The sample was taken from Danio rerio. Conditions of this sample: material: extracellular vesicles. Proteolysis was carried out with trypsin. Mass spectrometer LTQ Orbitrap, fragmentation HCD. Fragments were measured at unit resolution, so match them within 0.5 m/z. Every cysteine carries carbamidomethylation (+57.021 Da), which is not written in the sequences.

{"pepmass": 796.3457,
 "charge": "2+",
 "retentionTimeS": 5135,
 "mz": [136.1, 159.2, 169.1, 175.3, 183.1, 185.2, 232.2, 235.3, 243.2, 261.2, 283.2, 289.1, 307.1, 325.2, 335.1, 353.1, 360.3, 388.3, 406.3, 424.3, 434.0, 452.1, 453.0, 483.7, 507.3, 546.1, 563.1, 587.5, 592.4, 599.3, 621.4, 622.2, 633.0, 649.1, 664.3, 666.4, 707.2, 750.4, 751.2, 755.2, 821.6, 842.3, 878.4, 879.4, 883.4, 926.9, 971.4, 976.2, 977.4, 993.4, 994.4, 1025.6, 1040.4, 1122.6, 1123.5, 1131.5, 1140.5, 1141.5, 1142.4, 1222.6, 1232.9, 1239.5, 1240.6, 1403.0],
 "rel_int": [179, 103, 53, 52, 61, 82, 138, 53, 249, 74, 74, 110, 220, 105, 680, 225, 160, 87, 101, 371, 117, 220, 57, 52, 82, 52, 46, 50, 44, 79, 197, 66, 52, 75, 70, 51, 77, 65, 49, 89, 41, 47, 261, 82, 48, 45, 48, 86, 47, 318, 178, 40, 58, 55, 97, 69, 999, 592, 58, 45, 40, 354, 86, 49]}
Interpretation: [Acetyl]-M[Oxidation]YVFDQENFQGR [more likely than not, 75%]
Observed mass: 1590.677 Da
Ions assigned:
232.2: y2
360.3: y3
507.3: y4
621.4: y5
750.4: y6
878.4: y7
993.4: y8
1140.5: y9
1239.5: y10
353.1: b2
452.1: b3
599.3: b4
842.3: b6
971.4: b7
1122.6: y9-H2O
1123.5: y9-NH3
1222.6: y10-NH3
335.1: b2-H2O
325.2: a2
424.3: a3
136.1: imm(Y)
453.0: b3 M+1
622.2: y5 M+1
879.4: y7 M+1
994.4: y8 M+1
1141.5: y9 M+1
1240.6: y10 M+1